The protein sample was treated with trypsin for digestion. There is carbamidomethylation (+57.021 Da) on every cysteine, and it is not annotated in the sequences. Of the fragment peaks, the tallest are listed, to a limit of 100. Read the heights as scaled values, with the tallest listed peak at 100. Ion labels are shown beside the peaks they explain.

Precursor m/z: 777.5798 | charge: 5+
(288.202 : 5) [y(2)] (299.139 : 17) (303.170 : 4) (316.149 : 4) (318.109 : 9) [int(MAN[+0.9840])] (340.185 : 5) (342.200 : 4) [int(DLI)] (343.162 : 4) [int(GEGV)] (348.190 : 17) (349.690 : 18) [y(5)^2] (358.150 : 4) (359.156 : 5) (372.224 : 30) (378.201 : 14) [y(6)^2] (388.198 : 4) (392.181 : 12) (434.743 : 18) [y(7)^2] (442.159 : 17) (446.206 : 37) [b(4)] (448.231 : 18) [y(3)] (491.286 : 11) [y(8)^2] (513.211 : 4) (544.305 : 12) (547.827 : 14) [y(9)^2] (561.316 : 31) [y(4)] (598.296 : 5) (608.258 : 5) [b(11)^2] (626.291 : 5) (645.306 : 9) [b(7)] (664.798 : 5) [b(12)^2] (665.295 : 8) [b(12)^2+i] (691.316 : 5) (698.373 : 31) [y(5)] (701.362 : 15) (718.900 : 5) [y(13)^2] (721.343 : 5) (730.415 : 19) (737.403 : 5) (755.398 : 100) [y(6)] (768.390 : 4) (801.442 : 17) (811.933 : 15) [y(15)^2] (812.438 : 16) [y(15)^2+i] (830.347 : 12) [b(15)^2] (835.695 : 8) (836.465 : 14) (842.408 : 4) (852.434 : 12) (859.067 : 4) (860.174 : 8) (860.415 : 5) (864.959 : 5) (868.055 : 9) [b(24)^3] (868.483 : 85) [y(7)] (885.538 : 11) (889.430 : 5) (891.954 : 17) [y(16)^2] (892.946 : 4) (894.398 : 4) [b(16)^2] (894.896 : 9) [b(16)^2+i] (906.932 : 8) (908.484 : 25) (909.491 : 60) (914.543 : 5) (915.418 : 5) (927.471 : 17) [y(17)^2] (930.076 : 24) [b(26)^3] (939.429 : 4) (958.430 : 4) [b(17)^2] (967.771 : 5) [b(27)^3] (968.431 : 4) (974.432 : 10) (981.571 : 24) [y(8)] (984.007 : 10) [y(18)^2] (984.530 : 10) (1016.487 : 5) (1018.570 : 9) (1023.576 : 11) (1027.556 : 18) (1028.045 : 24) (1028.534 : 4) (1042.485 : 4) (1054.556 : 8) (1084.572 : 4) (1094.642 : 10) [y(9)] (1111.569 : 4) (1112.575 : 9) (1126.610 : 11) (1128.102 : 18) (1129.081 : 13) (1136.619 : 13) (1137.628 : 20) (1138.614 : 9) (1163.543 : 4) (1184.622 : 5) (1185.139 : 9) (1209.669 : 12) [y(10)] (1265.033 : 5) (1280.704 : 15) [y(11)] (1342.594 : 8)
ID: KMAN[+0.9840]AGAICCHLSEDKQLACGEGVADLIIGHLCIR with an M+2 precursor - probable, 90%
Cleavages seen: 21 of 34
Measured neutral mass: 3882.863 Da (M+2 peak)
Stretches of unproven order: K1-N4, A5-A7, I8-H11, S13-D15, G21-E22, G23-V24, I34-R35